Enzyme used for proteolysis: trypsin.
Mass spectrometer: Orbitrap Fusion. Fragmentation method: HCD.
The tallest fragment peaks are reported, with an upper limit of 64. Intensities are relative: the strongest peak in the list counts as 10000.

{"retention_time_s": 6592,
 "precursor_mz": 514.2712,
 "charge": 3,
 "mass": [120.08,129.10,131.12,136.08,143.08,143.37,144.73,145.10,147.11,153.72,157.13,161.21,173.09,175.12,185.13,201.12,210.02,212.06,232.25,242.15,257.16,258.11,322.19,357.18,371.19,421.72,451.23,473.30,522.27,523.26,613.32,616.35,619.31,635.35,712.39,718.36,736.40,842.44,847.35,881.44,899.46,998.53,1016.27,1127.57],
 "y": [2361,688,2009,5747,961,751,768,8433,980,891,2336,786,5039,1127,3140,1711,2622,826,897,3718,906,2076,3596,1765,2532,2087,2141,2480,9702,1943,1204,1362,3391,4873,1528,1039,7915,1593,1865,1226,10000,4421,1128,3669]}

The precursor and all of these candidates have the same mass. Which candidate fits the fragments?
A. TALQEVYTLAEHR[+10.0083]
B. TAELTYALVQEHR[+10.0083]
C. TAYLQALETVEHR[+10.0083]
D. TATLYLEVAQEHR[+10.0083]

Answer: A, TALQEVYTLAEHR[+10.0083]. Per candidate, the matched b and y ions number 10 for A, 4 for B, 4 for C and 4 for D.

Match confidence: confident, 99%
Labelled peaks:
185.13: y1
322.19: y2
451.23: y3
522.27: y4
635.35: y5
736.40: y6
899.46: y7
998.53: y8
1127.57: y9
173.09: b2
881.44: y7-H2O
619.31: y10-H2O++
145.10: a2
242.15: int LQ
258.11: int QE
357.18: int QEV
371.19: int LQE
136.08: imm. Y